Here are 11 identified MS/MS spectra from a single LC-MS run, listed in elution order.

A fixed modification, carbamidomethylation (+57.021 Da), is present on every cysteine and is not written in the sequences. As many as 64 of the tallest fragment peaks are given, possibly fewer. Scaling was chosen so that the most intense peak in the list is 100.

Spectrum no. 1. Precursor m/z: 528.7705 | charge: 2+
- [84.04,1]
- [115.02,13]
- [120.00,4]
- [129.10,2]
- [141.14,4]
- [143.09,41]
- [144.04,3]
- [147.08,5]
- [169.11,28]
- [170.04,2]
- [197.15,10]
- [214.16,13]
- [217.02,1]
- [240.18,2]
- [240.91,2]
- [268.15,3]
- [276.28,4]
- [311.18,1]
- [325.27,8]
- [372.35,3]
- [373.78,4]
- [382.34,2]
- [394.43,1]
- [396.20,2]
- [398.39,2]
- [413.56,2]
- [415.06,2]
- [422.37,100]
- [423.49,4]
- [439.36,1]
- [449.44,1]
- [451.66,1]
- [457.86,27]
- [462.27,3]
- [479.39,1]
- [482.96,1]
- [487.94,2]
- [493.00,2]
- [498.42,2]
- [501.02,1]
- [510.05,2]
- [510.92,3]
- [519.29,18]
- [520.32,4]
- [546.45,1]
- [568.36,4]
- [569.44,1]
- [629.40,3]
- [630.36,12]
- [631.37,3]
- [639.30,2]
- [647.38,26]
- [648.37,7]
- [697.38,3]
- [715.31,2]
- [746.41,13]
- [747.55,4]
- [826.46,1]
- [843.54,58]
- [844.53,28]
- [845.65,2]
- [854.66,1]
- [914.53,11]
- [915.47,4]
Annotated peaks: 147.08 (y1 +K) | 276.28 (y2 +E) | 462.27 (y4 +GE) | 519.29 (y5 +G) | 647.38 (y6 +Q) | 746.41 (y7 +V) | 373.78 (y7 2+) | 843.54 (y8 +P) | 422.37 (y8 2+) | 914.53 (y9 +A) | 457.86 (y9 2+) | 143.09 (b2 +AA) | 214.16 (b3 +A) | 629.40 (y6-H2O) | 630.36 (y6-NH3) | 197.15 (b3-NH3) | 115.02 (a2) | 631.37 (y6-NH3 isotope) | 648.37 (y6 isotope) | 747.55 (y7 isotope) | 844.53 (y8 isotope) | 915.47 (y9 isotope)
Possible identities:
- AAAPVQGGEEK (almost certain, 99%)
From protein: Uncharacterized protein (TGME49_253140, S8F7L6)

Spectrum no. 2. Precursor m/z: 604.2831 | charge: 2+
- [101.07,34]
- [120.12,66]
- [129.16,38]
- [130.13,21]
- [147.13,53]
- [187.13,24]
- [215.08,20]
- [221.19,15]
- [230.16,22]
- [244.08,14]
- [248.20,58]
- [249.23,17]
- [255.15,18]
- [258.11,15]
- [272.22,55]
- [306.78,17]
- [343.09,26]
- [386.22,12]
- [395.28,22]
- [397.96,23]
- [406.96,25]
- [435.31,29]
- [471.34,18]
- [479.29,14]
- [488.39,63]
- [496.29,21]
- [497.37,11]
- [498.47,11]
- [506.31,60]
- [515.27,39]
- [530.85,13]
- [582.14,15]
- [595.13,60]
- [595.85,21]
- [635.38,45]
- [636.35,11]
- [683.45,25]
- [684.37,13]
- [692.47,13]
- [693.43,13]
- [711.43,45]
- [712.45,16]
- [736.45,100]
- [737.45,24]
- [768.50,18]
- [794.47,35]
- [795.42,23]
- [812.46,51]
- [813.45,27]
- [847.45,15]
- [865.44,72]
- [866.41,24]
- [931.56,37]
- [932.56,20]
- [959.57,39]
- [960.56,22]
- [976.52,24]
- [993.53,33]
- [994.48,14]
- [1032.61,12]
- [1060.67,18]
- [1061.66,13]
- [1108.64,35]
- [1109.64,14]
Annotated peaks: 272.22 (y2 +PR) | 435.31 (y3 +Y) | 506.31 (y4 +A) | 635.38 (y5 +E) | 736.45 (y6 +T) | 865.44 (y7 +E) | 993.53 (y8 +Q) | 1108.64 (y9 +D) | 215.08 (b2 +VD) | 343.09 (b3 +Q) | 255.15 (y2-NH3) | 847.45 (y7-H2O) | 976.52 (y8-NH3) | 187.13 (a2) | 488.39 (y4-H2O or y8-H2O 2+) | 595.13 (p-H2O 2+) | 636.35 (y5 isotope) | 737.45 (y6 isotope) | 866.41 (y7 isotope) | 994.48 (y8 isotope) | 1109.64 (y9 isotope)
Possible identities:
- VDQETEAYPR (almost certain, 99%)
From protein: Uncharacterized protein (TGME49_244470, S8GFE9)

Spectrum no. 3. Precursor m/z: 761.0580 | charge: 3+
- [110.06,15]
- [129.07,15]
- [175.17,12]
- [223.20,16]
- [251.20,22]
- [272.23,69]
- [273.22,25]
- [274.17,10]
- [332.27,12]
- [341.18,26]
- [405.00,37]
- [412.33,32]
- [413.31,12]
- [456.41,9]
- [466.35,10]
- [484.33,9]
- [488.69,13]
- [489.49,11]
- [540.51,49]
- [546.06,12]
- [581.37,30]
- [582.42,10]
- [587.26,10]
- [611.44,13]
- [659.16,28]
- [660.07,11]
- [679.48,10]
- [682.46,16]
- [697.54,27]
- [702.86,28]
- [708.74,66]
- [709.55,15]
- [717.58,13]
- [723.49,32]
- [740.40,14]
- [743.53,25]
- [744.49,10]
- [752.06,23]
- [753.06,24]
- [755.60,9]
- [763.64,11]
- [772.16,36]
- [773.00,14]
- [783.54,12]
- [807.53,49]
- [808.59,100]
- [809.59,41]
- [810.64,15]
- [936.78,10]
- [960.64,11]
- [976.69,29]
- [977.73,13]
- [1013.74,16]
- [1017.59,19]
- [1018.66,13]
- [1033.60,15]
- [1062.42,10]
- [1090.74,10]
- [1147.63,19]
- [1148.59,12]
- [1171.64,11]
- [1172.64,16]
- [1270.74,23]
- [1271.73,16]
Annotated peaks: 175.17 (y1 +R) | 808.59 (y7) | 405.00 (y7 2+) | 976.69 (y9 +PA) | 1090.74 (y10 +N) | 546.06 (y10 2+) | 659.16 (y12 2+ +PE) | 723.49 (y13 2+ +E) | 772.16 (y14 2+ +P) | 1013.74 (y19 2+) | 708.74 (y20 3+ +P) | 587.26 (b12-H2O 2+) | 1062.42 (b11 or y20 2+) | 110.06 (imm H) | 809.59 (y7 isotope) | 977.73 (y9 isotope)
Possible identities:
- ASPPTVADPEPENPAPATHVKR (highly likely, 90%)
From protein: Uncharacterized protein (TGME49_238380, A0A125YKM9)

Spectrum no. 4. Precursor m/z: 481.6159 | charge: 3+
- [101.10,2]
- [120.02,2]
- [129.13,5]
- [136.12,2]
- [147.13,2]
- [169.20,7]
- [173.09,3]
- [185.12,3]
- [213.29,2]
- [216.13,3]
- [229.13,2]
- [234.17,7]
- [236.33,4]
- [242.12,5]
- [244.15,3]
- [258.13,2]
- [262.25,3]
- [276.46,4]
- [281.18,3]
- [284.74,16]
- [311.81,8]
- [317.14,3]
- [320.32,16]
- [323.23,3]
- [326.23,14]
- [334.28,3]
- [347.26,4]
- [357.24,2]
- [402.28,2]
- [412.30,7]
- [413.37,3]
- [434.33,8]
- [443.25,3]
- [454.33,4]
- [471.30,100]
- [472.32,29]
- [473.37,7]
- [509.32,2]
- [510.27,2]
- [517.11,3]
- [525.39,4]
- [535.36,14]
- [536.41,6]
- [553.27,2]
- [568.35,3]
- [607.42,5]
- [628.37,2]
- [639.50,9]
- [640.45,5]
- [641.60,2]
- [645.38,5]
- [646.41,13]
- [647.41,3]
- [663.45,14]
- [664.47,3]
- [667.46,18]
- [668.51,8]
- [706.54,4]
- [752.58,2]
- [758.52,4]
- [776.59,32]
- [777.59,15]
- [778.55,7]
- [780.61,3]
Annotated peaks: 147.13 (y1 +K) | 234.17 (y2 +S) | 347.26 (y3 +L) | 434.33 (y4 +S) | 535.36 (y5 +T) | 663.45 (y6 +Q) | 776.59 (y7 +I) | 244.15 (b2 +SR) | 357.24 (b3 +L) | 471.30 (b4 +N) | 568.35 (b5 +P) | 284.74 (b5 2+) | 667.46 (b6 +V) | 334.28 (b6 2+) | 780.61 (b7 +I) | 129.13 (y1-H2O) | 646.41 (y6-NH3) | 454.33 (b4-NH3) | 639.50 (a6) | 472.32 (b4 isotope) | 536.41 (y5 isotope) | 647.41 (y6-NH3 isotope) | 664.47 (y6 isotope) | 668.51 (b6 isotope) | 777.59 (y7 isotope)
Possible identities:
- SRLNPVIQTSLSK (almost certain, 99%)
From protein: Uncharacterized protein (TGME49_250820, A0A125YIE5)

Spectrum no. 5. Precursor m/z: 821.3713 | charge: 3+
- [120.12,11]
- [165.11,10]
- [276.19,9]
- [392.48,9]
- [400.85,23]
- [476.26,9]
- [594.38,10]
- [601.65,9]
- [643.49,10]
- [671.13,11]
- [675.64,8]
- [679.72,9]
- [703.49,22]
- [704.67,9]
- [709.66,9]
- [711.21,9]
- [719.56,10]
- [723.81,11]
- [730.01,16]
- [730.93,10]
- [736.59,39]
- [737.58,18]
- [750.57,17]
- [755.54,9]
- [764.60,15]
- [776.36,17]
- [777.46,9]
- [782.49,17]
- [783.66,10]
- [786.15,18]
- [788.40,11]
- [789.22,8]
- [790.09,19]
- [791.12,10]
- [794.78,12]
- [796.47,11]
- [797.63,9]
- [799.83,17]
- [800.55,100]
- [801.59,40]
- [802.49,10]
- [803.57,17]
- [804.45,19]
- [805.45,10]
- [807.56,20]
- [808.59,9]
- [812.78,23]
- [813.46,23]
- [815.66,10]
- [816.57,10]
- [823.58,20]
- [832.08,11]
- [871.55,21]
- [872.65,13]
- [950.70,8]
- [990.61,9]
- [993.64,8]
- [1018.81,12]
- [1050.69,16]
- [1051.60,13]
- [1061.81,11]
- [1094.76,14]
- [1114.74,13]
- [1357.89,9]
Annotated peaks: 476.26 (y4) | 703.49 (y6 +NL) | 800.55 (y7 +P) | 871.55 (y8 +A) | 1114.74 (y10 +GW) | 736.59 (y13 2+ +KTE) | 794.78 (y14 2+ +D) | 1050.69 (y19 2+) | 730.01 (y20 3+ +S) | 276.19 (b2 +FQ) | 990.61 (b9) | 796.47 (b14 2+) | 832.08 (b15 2+ +A) | 782.49 (y7-H2O) | 400.85 (y7 2+ or b7-H2O 2+) | 815.66 (p-H2O 3+) | 120.12 (imm F) | 704.67 (y6 isotope) | 783.66 (y7-H2O isotope) | 801.59 (y7 isotope) | 872.65 (y8 isotope)
Possible identities:
- FQSHGNM[Oxidation]GDKTEGWAPNLGM[Oxidation]PR (highly likely, 90%)
From protein: Inner membrane complex protein 18 (TGME49_295360, A0A125YNR8)

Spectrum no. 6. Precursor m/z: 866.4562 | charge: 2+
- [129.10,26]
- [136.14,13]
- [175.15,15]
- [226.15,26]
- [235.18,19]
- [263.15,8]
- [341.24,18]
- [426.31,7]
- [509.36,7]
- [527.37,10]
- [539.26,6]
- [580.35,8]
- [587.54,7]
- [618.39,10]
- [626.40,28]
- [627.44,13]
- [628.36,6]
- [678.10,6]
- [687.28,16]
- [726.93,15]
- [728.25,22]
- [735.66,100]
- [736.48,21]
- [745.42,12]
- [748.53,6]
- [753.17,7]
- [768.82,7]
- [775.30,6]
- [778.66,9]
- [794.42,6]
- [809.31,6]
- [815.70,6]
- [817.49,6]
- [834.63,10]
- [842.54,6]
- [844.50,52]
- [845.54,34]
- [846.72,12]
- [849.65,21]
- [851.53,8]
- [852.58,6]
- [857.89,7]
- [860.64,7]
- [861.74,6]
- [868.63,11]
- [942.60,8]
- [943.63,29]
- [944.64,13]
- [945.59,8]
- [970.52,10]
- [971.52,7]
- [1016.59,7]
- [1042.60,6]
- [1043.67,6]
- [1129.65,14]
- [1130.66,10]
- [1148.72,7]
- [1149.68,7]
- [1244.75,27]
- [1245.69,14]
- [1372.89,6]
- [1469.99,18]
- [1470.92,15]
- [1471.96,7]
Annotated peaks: 175.15 (y1 +R) | 618.39 (y4 +EWK) | 844.50 (y6 +PE) | 943.63 (y7 +V) | 1042.60 (y8 +V) | 1129.65 (y9 +S) | 1244.75 (y10 +D) | 1372.89 (y11 +K) | 687.28 (y11 2+) | 1469.99 (y12 +P) | 735.66 (y12 2+) | 263.15 (b2 +YV) | 678.10 (y11-H2O 2+) | 235.18 (a2) | 860.64 (a8) | 845.54 (y6 isotope) | 944.64 (y7 isotope) | 1130.66 (y9 isotope) | 1245.69 (y10 isotope) | 1470.92 (y12 isotope)
Possible identities:
- YVPKDSVVPEEWKR (almost certain, 99%)
From protein: Alveolin domain containing intermediate filament IMC1 (ALV1, A0A125YFV7)

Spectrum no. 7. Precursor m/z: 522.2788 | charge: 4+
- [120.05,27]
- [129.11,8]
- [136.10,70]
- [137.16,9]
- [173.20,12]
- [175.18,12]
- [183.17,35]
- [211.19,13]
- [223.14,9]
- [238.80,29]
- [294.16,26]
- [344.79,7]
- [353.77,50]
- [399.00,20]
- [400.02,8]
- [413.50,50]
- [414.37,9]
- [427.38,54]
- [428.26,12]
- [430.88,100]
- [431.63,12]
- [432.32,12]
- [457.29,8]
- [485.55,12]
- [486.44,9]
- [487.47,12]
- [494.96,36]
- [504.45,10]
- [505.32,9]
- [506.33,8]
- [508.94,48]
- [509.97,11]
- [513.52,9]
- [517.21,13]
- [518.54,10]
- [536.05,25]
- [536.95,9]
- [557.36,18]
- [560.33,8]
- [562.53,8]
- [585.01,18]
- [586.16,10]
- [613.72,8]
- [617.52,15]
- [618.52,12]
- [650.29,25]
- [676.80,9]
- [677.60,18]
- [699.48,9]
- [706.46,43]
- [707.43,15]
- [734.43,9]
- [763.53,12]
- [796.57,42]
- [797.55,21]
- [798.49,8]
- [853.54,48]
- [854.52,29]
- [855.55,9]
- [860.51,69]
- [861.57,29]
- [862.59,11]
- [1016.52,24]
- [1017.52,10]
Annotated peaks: 175.18 (y1 +R) | 650.29 (y5) | 763.53 (y6 +L) | 860.51 (y7 +P) | 430.88 (y7 2+) | 487.47 (y8 2+ +L) | 536.05 (y9 2+ +P) | 617.52 (y10 2+ +Y) | 294.16 (b2 +RH) | 504.45 (b4 +PL) | 706.46 (b6 +SD) | 353.77 (b6 2+) | 853.54 (b7 +F) | 427.38 (b7 2+) | 1016.52 (b8 +Y) | 508.94 (b8 2+) | 557.36 (b9 2+ +P) | 613.72 (b10 2+ +L) | 432.32 (y3-H2O) | 344.79 (b6-H2O 2+) | 129.11 (a1) | 120.05 (imm F) | 136.10 (imm Y) | 707.43 (b6 isotope) | 854.52 (b7 isotope) | 861.57 (y7 isotope) | 1017.52 (b8 isotope)
Possible identities:
- RHPLSDFYPLPLEAM[Oxidation]KR (almost certain, 99%)
From protein: Uncharacterized protein (TGME49_274120, S8GJQ7)

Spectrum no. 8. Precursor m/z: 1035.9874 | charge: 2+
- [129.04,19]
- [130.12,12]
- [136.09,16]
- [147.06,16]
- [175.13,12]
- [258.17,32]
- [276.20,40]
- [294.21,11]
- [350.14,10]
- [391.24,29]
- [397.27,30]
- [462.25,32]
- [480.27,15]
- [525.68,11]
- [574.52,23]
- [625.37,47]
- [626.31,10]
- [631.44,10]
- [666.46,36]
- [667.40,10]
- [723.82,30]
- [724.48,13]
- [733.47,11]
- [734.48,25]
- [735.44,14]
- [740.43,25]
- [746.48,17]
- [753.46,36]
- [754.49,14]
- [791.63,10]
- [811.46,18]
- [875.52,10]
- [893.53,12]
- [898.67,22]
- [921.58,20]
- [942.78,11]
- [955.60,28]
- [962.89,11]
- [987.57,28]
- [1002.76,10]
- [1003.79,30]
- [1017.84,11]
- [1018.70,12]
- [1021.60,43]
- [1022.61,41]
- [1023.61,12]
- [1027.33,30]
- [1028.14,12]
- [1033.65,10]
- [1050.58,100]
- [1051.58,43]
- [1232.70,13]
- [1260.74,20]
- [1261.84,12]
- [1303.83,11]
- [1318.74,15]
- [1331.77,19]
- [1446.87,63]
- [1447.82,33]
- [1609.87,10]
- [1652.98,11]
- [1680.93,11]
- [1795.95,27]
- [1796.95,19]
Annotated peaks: 147.06 (y1 +K) | 276.20 (y2 +E) | 391.24 (y3 +D) | 462.25 (y4 +A) | 625.37 (y5 +Y) | 740.43 (y6 +D) | 811.46 (y7 +A) | 1021.60 (y9 +PL) | 1318.74 (y12 +PAE) | 294.21 (b2 +RH) | 480.27 (b3 +W) | 666.46 (b4 +W) | 753.46 (b5 +S) | 921.58 (b7 +PA) | 1050.58 (b8 +E) | 574.52 (b9 2+ +P) | 1260.74 (b10 +L) | 1331.77 (b11 +A) | 1446.87 (b12 +D) | 1609.87 (b13 +Y) | 1680.93 (b14 +A) | 1795.95 (b15 +D) | 898.67 (b15 2+) | 1033.65 (b8-NH3) | 893.53 (a7) | 1232.70 (a10) | 1027.33 (p-H2O 2+) | 136.09 (imm Y) | 626.31 (y5 isotope) | 667.40 (b4 isotope) | 754.49 (b5 isotope) | 1051.58 (b8 isotope) | 1261.84 (b10 isotope) | 1447.82 (b12 isotope) | 1796.95 (b15 isotope)
Possible identities:
- RHWWSPAEPLADYADEK (almost certain, 99%)
From protein: Bax inhibitor 1, related protein (TGME49_255895, S8F3E8)

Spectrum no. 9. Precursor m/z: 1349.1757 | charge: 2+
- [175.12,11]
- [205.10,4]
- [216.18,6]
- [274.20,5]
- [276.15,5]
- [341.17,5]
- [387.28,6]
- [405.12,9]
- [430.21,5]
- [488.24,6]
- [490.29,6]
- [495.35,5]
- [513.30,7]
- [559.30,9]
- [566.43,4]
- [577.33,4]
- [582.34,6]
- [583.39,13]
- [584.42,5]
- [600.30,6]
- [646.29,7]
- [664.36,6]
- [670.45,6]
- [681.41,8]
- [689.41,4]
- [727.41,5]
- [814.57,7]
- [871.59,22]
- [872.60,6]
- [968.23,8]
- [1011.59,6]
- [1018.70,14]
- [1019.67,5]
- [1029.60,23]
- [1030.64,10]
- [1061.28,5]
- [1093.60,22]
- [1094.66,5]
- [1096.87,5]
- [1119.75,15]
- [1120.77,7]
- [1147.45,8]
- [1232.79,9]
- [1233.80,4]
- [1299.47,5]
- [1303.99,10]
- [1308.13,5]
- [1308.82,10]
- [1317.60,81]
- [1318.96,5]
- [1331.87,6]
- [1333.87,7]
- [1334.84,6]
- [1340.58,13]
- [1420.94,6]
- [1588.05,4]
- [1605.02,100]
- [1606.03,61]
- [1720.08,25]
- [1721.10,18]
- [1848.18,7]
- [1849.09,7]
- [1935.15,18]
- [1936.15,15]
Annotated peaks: 175.12 (y1 +R) | 274.20 (y2 +V) | 583.39 (y5 +PVI) | 670.45 (y6 +S) | 814.57 (y8 +GS) | 871.59 (y9 +G) | 1018.70 (y10 +F) | 1119.75 (y11 +T) | 1232.79 (y12 +L) | 1333.87 (y13 +T) | 1420.94 (y14 +S) | 1605.02 (y16 +PS) | 1720.08 (y17 +D) | 1848.18 (y18 +K) | 1935.15 (y19 +S) | 968.23 (y19 2+) | 1061.28 (y21 2+ +SV) | 1096.87 (y22 2+ +A) | 1147.45 (y23 2+ +T) | 205.10 (b2 +M[Oxidation]G) | 276.15 (b3 +A) | 405.12 (b4 +E) | 577.33 (b6 +TA) | 664.36 (b7 +S) | 1093.60 (b11) | 566.43 (y5-NH3) | 1588.05 (y16-NH3) | 387.28 (b4-H2O) | 488.24 (b5-H2O) | 559.30 (b6-H2O) | 646.29 (b7-H2O) | 1340.58 (p-H2O 2+) | 584.42 (y5 isotope) | 872.60 (y9 isotope) | 1019.67 (y10 isotope) | 1094.66 (b11 isotope) | 1120.77 (y11 isotope) | 1233.80 (y12 isotope) | 1334.84 (y13 isotope) | 1606.03 (y16 isotope) | 1721.10 (y17 isotope) | 1849.09 (y18 isotope) | 1936.15 (y19 isotope)
Possible identities:
- M[Oxidation]GAETASVSKDPSSTLTFGGSSPVIVR (almost certain, 99%)
From protein: Uncharacterized protein (TGME49_226990, S8EXS4)

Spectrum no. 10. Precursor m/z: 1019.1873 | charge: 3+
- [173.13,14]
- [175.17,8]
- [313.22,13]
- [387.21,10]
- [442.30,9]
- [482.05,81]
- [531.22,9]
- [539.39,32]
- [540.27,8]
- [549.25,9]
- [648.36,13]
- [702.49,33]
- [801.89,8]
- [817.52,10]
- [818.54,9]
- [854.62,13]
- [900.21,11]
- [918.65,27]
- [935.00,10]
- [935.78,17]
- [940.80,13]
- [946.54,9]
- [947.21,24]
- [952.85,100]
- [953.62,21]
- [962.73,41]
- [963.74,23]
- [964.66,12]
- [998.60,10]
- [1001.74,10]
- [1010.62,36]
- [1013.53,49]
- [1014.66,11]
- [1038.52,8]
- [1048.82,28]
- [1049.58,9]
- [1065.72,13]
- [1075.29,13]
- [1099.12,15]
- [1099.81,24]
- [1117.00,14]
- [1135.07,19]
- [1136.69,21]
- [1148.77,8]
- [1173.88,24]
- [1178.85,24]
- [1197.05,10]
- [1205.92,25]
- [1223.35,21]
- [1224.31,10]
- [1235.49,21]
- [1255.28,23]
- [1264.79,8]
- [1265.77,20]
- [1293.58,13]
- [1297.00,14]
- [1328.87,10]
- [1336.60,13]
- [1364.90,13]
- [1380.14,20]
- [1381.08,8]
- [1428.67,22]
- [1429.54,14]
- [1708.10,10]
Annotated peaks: 175.17 (y1 +R) | 962.73 (y9) | 482.05 (y9 2+) | 539.39 (y10 2+ +D) | 935.00 (y19 2+) | 1048.82 (y22 2+ +AGV) | 1099.12 (y23 2+ +T) | 1135.07 (y24 2+ +A) | 1235.49 (y26 2+ +NS) | 1336.60 (y28 2+ +SD) | 1380.14 (y29 2+ +S) | 1428.67 (y30 2+ +P) | 952.85 (y30 3+) | 854.62 (b19 2+) | 940.80 (b21 2+ +AT) | 1173.88 (b26 2+) | 1038.52 (b23-H2O 2+) | 173.13 (a2) | 963.74 (y9 isotope)
Possible identities:
- SLPSSDNSATAGVAGSFGTATVDPGVALRPPR (highly likely, 90%)
From protein: Transmembrane protein (TGME49_263280, A0A125YWA3)

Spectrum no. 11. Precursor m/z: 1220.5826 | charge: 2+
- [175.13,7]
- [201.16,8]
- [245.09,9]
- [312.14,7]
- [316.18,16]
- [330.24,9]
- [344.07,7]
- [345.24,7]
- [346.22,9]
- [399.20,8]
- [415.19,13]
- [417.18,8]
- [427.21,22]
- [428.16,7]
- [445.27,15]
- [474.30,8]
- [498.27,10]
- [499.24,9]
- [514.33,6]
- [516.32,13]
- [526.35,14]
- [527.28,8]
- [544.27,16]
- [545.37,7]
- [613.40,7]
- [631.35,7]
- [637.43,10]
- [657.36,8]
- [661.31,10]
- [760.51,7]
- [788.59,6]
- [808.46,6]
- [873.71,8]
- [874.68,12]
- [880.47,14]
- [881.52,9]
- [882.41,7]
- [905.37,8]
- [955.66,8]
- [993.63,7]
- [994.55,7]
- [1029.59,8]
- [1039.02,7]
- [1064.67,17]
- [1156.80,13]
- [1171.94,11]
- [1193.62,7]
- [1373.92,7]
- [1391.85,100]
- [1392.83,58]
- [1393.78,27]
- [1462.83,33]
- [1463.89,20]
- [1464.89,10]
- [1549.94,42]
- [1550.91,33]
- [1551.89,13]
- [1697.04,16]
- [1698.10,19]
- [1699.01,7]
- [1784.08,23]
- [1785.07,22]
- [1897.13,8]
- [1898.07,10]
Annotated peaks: 175.13 (y1 +R) | 345.24 (y3 +VA) | 474.30 (y4 +E) | 637.43 (y5 +Y) | 880.47 (y7 +NE) | 993.63 (y8 +I) | 1064.67 (y9 +A) | 1193.62 (y10 +E) | 1391.85 (y12 +PT) | 1462.83 (y13 +A) | 1549.94 (y14 +S) | 1697.04 (y15 +F) | 1784.08 (y16 +S) | 1897.13 (y17 +L) | 201.16 (b2 +EA) | 330.24 (b3 +E) | 445.27 (b4 +D) | 544.27 (b5 +V) | 657.36 (b6 +L) | 1373.92 (y12-H2O) | 312.14 (b3-H2O) | 427.21 (b4-H2O) | 526.35 (b5-H2O) | 873.71 (b8-H2O) | 417.18 (a4) | 516.32 (a5) | 428.16 (b4-H2O isotope) | 545.37 (b5 isotope) | 881.52 (y7 isotope) | 1392.83 (y12 isotope) | 1463.89 (y13 isotope) | 1550.91 (y14 isotope) | 1698.10 (y15 isotope) | 1785.07 (y16 isotope) | 1898.07 (y17 isotope)
Possible identities:
- EAEDVLSFSAPTEAINEYEVAR (almost certain, 99%)
From protein: Preprotein translocase subunit Sec66 (TGME49_224960, S8F0K5)

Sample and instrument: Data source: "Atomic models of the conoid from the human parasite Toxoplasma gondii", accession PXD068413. The sample was taken from Toxoplasma gondii. Protein digestion was performed with trypsin. Acquired on Orbitrap Eclipse. Fragments were measured at unit resolution, so match them within 0.5 m/z.